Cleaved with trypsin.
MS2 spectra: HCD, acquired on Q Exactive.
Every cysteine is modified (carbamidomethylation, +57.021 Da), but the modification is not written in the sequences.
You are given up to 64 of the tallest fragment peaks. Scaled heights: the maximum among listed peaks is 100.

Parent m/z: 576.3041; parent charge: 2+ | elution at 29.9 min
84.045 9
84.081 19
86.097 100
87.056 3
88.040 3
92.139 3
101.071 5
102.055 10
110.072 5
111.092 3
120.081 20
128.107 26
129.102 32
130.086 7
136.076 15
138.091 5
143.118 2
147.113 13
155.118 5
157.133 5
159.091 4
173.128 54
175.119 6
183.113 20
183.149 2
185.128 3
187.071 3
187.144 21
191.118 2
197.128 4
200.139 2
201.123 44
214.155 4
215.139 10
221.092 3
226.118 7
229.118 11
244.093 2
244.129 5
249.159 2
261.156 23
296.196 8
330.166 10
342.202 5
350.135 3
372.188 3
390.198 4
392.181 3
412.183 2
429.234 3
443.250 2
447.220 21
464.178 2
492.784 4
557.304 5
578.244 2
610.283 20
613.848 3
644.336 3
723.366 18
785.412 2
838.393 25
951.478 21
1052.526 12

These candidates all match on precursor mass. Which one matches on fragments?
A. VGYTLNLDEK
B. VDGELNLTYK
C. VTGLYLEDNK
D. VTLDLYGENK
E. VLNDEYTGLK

Candidate D.

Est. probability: 0.99
Annotated peaks:
| m/z | ion |
|---|---|
| 84.045 | Imm-E-H2O |
| 84.081 | Imm-K-NH3 |
| 86.097 | Imm-L/I |
| 87.056 | Imm-N |
| 88.040 | Imm-D |
| 102.055 | Imm-E |
| 129.102 | y1-H2O |
| 130.086 | y1-NH3 |
| 136.076 | Imm-Y |
| 147.113 | y1 |
| 173.128 | a2 |
| 183.113 | b2-H2O |
| 187.071 | int. GE |
| 187.144 | int. TL-CO |
| 197.128 | int. TL-H2O |
| 201.123 | b2 |
| 215.139 | int. TL |
| 221.092 | int. YG |
| 229.118 | int. LD |
| 244.093 | int. EN |
| 244.129 | y2-NH3 |
| 261.156 | y2 |
| 296.196 | b3-H2O |
| 330.166 | int. TLD |
| 342.202 | int. LDL |
| 350.135 | int. YGE |
| 372.188 | y3-H2O |
| 390.198 | y3 |
| 392.181 | int. DLY |
| 429.234 | b4 |
| 443.250 | int. TLDL |
| 447.220 | y4 |
| 464.178 | int. YGEN |
| 610.283 | y5 |
| 723.366 | y6 |
| 838.393 | y7 |
| 951.478 | y8 |
| 1052.526 | y9 |